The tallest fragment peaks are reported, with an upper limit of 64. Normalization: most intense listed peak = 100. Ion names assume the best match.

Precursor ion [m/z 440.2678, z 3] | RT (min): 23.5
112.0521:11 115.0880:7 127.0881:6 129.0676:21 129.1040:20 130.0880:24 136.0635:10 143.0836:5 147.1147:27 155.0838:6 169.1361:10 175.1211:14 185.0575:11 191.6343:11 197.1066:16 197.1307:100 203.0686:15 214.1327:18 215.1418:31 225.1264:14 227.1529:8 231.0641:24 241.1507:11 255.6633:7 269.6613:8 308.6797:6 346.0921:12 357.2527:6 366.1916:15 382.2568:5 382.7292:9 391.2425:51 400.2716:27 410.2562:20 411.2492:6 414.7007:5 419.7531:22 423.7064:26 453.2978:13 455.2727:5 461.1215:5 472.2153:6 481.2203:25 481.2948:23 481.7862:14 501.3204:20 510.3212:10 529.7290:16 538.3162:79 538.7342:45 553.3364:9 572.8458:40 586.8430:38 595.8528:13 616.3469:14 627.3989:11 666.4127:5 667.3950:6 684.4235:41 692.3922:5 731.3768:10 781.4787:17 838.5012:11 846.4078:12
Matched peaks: 147.1147 [y1 +K]; 357.2527 [y3 +PL]; 627.3989 [y5 +NR]; 684.4235 [y6 +G]; 781.4787 [y7 +P]; 391.2425 [y7^2+]; 838.5012 [y8 +G]; 419.7531 [y8^2+]; 455.2727 [y9^2+ +A]; 553.3364 [y11^2+ +PV]; 214.1327 [b2 +GR]; 410.2562 [b4 +PV]; 481.2948 [b5 +A]; 241.1507 [b5^2+]; 538.3162 [b6 +G]; 269.6613 [b6^2+]; 692.3922 [b8 +PG]; 586.8430 [b12^2+]; 129.1040 [y1-18]; 130.0880 [y1-17]; 667.3950 [y6-17]; 382.7292 [y7-17^2+]; 197.1066 [b2-17]; 453.2978 [a5]; 510.3212 [a6]
Best candidate: GRPVAGPGNRPLK
Conf.: firm
Other candidates: none found
Modified residues: none; Chemical formula: C57H99N21O15; Calculated monoisotopic mass: 1317.7630 Da; Backbone bonds with an ion: 8 of 12; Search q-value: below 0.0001; Order taken from the database: G1-R2, P3-V4, N9-R10, P11-L12

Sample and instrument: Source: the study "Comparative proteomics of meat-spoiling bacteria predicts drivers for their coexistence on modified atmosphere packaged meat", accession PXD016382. The sample: material: bacterial cells; medium: meat simulation medium; time: exponential growth phase. Protein cleavage by trypsin. How were the spectra acquired? On Q Exactive HF-X, using HCD.